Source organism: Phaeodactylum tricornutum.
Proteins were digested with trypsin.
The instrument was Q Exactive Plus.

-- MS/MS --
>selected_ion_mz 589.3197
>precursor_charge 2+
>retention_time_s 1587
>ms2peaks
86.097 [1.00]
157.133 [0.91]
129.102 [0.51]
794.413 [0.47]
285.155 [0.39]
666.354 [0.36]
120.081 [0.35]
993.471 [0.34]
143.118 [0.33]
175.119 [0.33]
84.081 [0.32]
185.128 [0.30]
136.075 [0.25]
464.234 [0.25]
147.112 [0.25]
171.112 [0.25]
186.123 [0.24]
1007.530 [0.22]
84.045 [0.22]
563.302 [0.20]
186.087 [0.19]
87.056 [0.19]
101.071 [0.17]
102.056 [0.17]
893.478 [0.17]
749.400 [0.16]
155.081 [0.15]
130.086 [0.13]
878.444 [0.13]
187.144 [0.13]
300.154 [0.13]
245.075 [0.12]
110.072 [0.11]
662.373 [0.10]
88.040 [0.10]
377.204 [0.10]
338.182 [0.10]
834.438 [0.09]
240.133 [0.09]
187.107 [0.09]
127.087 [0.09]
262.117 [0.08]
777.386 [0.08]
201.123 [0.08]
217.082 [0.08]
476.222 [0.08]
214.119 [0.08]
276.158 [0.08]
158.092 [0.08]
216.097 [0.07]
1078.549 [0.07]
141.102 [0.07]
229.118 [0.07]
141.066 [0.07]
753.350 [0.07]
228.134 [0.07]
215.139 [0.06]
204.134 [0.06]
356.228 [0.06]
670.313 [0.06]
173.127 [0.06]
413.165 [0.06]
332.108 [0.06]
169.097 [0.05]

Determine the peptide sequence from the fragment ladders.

Precursor at m/z 589.3197 and 2+, hence neutral mass 1176.625 Da.

Start at 19.018 (water plus a proton) and follow the y series from the C-terminus:
y1 175.119: +156.101 = R
y2 338.182: +163.063 = Y
y 666.354: +328.172 = a stretch of undetermined residues
y 794.413: +128.059 = Q
y 893.478: +99.065 = V
y 1007.530: +114.052 = N
y 1078.549: +71.019 = A
From the final y ion to the whole peptide (MH+): 99.08 = V

b-ion ladder, read starting at the N-terminus, from a single proton (1.007):
b2 171.112: +170.105 = perhaps A + V, or G + L/I (order unknown)
b3 285.155: +114.043 = N

These singly charged ions give only part of the sequence: VANVQ<gap 328.172>YR.

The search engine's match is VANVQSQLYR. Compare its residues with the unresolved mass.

SQL accounts for the 328.172 gap (calc. 328.175).
Total: 1176.625 Da calculated, 1176.625 Da from the precursor.

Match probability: 99%
Marked peaks: 84.045 (imm(Q-NH3)), 86.097 (imm(L/I)), 87.056 (imm(N)), 101.071 (imm(Q)), 136.075 (imm(Y)), 143.118 (a2), 158.092 (y1-NH3), 171.112 (b2), 175.119 (y1), 285.155 (b3), 338.182 (y2), 666.354 (y5), 777.386 (y6-NH3), 794.413 (y6), 893.478 (y7), 1007.530 (y8), 1078.549 (y9)